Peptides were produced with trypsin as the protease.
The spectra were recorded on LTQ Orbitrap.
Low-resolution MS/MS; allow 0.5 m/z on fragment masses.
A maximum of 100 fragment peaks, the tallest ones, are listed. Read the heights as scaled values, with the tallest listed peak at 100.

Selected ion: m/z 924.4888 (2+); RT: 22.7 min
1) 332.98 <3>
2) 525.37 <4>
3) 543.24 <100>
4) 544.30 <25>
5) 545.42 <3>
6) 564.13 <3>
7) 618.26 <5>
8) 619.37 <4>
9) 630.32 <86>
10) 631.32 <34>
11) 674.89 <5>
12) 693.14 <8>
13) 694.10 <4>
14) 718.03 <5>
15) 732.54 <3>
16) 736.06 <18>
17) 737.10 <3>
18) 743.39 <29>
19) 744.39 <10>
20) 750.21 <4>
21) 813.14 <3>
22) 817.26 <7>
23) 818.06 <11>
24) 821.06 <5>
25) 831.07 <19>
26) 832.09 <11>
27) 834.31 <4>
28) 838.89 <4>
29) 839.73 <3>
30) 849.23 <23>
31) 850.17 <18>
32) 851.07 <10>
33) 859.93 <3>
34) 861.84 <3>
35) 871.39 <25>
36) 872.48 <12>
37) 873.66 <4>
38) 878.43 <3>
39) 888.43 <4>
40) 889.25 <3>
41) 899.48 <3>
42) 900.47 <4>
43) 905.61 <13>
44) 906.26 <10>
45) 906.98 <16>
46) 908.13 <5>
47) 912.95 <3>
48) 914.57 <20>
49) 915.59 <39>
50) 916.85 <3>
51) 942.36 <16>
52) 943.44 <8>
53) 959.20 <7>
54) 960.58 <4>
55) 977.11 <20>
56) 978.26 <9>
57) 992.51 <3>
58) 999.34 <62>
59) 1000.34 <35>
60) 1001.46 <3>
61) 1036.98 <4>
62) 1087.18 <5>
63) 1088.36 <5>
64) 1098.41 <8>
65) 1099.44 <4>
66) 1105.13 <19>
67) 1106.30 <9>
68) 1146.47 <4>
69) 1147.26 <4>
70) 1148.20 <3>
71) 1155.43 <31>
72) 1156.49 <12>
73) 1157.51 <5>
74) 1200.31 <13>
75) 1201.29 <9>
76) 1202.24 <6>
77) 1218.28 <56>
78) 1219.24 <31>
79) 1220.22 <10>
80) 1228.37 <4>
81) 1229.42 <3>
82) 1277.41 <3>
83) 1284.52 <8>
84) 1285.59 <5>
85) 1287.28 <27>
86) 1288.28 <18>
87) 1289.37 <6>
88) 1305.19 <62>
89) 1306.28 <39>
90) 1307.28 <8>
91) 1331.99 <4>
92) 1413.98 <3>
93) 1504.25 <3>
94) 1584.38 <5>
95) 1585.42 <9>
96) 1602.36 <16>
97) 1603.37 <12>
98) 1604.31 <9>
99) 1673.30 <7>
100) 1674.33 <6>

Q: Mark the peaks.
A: 543.24 y5, 630.32 y6, 1305.19 b12, 999.34 y10, 1218.28 b11, 1306.28 b12 isotope, 915.59 prec-H2O++, 1000.34 y10 isotope, 631.32 y6 isotope, 1219.24 b11 isotope, 1155.43 y12, 743.39 y7, 871.39 y8, 544.30 y5 isotope, 849.23 b7, 977.11 b9, 831.07 b7-H2O, 1105.13 b10, 736.06 y14++, 942.36 y9, 1200.31 b11-H2O, 1156.49 y12 isotope, 872.48 y8 isotope, 832.09 b7-H2O isotope, 906.26 b8, 744.39 y7 isotope, 1106.30 b10 isotope, 1201.29 b11-H2O isotope, 978.26 b9 isotope, 693.14 b5, 943.44 y9 isotope, 1284.52 y13, 1098.41 y11, 959.20 b9-H2O, 817.26 y15++, 1087.18 b10-H2O, 1285.59 y13 isotope, 694.10 b5 isotope, 1099.44 y11 isotope, 750.21 b6, 564.13 b4, 1277.41 a12

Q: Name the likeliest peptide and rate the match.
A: {"LTYWEGVGAQLSPTVAR": "firm"}

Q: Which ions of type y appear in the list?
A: y5, y6, y7, y8, y9, y10, y11, y12, y13, y14 and y15.

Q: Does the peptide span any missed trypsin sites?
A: No.

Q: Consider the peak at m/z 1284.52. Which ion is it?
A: That's y13 at m/z 1284.52, in other words the last 13 residues (EGVGAQLSPTVAR), charge 1+.

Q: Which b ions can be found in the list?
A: b4, b5, b6, b7, b8, b9, b10, b11 and b12.